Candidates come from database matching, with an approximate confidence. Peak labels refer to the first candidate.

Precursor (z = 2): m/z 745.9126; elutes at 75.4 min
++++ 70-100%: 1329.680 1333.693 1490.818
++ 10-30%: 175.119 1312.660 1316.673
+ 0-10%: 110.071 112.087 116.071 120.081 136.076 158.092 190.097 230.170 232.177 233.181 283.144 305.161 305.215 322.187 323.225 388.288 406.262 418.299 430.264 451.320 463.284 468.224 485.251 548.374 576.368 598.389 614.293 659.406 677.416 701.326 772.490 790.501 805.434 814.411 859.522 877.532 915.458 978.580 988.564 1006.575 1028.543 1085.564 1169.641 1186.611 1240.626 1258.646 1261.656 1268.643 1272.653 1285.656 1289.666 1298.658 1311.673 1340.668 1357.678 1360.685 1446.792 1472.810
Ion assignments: 175.119 = y1; 322.187 = y2; 485.251 = y3; 614.293 = y4; 701.326 = y5; 814.411 = y6; 915.458 = y7; 1028.543 = y8; 1085.564 = y9; 406.262 = b1; 463.284 = b2; 576.368 = b3; 677.416 = b4; 790.501 = b5; 877.532 = b6; 1006.575 = b7; 1169.641 = b8; 158.092 = y1-NH3; 305.161 = y2-NH3; 468.224 = y3-NH3; 659.406 = b4-H2O; 772.490 = b5-H2O; 859.522 = b6-H2O; 988.564 = b7-H2O; 548.374 = a3; 978.580 = a7; 1490.818 = prec; 112.087 = immonium R-NH3; 120.081 = immonium F; 136.076 = immonium Y; 305.215 = tag ion
Plausible peptides:
1) [TMTpro]-TGITLSEYFR (confidence 99%)
Formula: C62[13C]7H108N14[15N]2O20
Monoisotopic mass: 1489.8101 Da
Error: +0.3 ppm
Protein: V-type proton ATPase catalytic subunit A (Atp6v1a, A0A1W2Q641)
Residues: 375-384
Taxon: Rattus norvegicus
Specificity: one end was not made by the enzyme
Residues the ladder does not order: none

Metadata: Derived from Rattus norvegicus. Sample details: material: hippocampus; time: aged (70 weeks old at start); tmt mix: ethanol gavage and water gavage rats; fraction: 9. Protease for the digest: trypsin. Measured on Q Exactive HF.